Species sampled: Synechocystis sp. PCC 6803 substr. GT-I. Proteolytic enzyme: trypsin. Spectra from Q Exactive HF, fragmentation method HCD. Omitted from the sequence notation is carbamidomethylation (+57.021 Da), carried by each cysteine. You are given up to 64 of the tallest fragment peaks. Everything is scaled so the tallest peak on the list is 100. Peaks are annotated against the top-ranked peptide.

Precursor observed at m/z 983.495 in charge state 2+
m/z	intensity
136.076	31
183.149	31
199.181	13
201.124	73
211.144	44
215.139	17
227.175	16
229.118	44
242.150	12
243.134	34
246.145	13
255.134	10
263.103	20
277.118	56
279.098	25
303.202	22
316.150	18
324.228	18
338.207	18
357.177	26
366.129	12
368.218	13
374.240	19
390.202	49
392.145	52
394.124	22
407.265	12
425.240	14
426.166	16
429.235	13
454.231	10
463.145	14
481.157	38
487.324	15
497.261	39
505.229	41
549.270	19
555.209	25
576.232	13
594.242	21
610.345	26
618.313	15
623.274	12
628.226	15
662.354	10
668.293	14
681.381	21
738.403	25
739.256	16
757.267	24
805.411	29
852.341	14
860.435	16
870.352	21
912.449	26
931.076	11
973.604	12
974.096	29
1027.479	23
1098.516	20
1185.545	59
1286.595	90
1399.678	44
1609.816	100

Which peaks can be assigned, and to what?
549.270 is y4, 662.354 is y5 +L, 912.449 is y7 +SY, 1027.479 is y8 +D, 1098.516 is y9 +A, 1185.545 is y10 +S, 1286.595 is y11 +T, 1399.678 is y12 +L, 1609.816 is y14 +PL, 805.411 is y14++, 229.118 is b2 +DL, 357.177 is b3 +Q, 454.231 is b4 +P, 860.435 is y15-H2O++, 201.124 is a2, 324.228 is int PLL, 366.129 is int DSY, 136.076 is imm Y

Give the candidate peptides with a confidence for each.
DLQPLLTSADSYLCELK - 99%

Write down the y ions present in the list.
y4, y5, y7, y8, y9, y10, y11, y12 and y14.

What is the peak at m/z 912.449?
Ion y7 is the peak at m/z 912.449: the last 7 residues (SYLCELK), charge 1+.

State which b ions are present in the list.
b2, b3 and b4.

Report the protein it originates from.
CobN protein (cobN, P73362), residues 485 to 501.